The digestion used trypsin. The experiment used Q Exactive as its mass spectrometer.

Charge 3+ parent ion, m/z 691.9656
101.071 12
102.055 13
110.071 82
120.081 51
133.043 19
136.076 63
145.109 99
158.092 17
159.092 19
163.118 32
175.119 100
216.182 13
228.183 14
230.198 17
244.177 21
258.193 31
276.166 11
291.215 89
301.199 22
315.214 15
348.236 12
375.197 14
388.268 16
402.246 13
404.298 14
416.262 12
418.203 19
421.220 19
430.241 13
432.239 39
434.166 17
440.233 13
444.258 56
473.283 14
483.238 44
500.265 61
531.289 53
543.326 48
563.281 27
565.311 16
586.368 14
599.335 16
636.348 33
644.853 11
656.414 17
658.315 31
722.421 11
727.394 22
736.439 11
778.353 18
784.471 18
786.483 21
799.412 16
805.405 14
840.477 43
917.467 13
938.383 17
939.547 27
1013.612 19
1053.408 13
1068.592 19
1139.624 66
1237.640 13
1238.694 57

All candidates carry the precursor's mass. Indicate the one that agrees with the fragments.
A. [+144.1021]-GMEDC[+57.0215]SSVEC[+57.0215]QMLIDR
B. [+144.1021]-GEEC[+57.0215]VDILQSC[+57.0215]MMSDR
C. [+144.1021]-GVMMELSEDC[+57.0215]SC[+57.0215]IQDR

Final answer: C, [+144.1021]-GVMMELSEDC[+57.0215]SC[+57.0215]IQDR. Match counts for b and y ions: 1 for A, 1 for B and 10 for C.

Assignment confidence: 99%
Peak annotations: y(1) (175.119) | tag ion (145.109) | y(4) (531.289) | b(3) (432.239) | b(4) (563.281) | b(2) (301.199) | immonium C(cam) (133.043) | y(3) (418.203) | y(6) (778.353) | y(1)-NH3 (158.092) | y(7) (938.383) | b(6) (805.405) | y(8) (1053.408) | immonium E (102.055) | immonium Q (101.071)